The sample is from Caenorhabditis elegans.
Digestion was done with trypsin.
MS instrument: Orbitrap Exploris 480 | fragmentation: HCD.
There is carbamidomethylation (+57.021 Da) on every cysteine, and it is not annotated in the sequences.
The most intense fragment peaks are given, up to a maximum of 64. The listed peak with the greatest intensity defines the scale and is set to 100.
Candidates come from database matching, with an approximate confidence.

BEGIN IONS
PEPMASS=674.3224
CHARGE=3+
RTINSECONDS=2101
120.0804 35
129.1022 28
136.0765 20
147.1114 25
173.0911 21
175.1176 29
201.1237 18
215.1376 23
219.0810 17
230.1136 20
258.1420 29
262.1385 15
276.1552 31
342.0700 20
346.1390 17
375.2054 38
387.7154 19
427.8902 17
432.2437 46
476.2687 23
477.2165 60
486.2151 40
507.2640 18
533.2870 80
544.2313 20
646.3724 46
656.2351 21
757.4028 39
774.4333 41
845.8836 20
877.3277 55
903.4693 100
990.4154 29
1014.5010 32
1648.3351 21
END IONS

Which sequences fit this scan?
ATQDQM(+15.99)ADLQEQLTGVEK 0.99

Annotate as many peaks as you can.
| m/z | ion |
|---|---|
| 147.11 | y1 |
| 276.16 | y2 |
| 432.24 | y4 |
| 533.29 | y5 |
| 646.37 | y6 |
| 774.43 | y7 |
| 387.72 | y7²⁺ |
| 903.47 | y8 |
| 173.09 | b2 |
| 544.23 | b5 |
| 877.33 | b8 |
| 990.42 | b9 |
| 129.10 | y1-H2O |
| 258.14 | y2-H2O |
| 757.40 | y7-NH3 |
| 1014.50 | y9-NH3 |
| 507.26 | y9-H2O²⁺ |
| 215.14 | int(LT) |
| 230.11 | int(TQ) |
| 486.22 | int(DLQE) |